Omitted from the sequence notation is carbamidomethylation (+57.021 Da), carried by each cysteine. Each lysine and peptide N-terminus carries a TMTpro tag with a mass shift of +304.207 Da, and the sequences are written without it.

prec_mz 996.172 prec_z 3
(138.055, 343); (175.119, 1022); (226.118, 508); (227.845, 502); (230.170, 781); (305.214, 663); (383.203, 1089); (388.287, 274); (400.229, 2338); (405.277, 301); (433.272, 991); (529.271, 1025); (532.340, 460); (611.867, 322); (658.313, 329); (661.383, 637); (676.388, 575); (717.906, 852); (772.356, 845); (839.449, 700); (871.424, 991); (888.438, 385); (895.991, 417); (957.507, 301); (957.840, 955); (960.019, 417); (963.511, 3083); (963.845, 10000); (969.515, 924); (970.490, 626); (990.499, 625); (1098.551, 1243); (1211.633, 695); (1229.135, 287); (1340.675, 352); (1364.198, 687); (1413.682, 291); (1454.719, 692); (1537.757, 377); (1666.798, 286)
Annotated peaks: 175.119 y1, 400.229 y3, 529.271 y4, 658.313 y5, 772.356 y6, 871.424 y7, 970.490 y8, 1098.551 y9, 1211.633 y10, 1340.675 y11, 1454.719 y12, 433.272 b1, 532.340 b2, 661.383 b3, 611.867 b5^2, 676.388 b6^2, 888.438 b9^2, 383.203 y3-NH3, 1537.757 y13-H3PO4, 1666.798 y14-H3PO4, 717.906 b7-H3PO4^2, 839.449 b9-H3PO4^2, 895.991 b10-H3PO4^2, 960.019 b11-H3PO4^2, 405.277 a1, 963.511 precursor-H3PO4^3, 990.499 precursor-NH3^3, 226.118 internal-PQ, 305.214 intact tag, 963.845 precursor-H3PO4^3 M+1
Likeliest peptide: QVEKEET[Phospho]NEIQVVNEEPQR (prob. 99%)
Modifications: phosphorylation on T7; Explained intensity: 86%; Bonds covered: 16 of 18; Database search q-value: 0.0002; Species: Homo sapiens; Observed mass: 2985.494 Da

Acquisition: The origin of the sample is Homo sapiens. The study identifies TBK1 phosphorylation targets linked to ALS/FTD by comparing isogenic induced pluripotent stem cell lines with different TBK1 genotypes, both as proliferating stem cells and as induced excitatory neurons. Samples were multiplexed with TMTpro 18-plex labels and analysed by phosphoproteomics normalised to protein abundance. Experimental condition: method: TMTpro 18-plex, Orbitrap HCD MS2. Enzyme used for proteolysis: trypsin. The peptide ions were fragmented by HCD.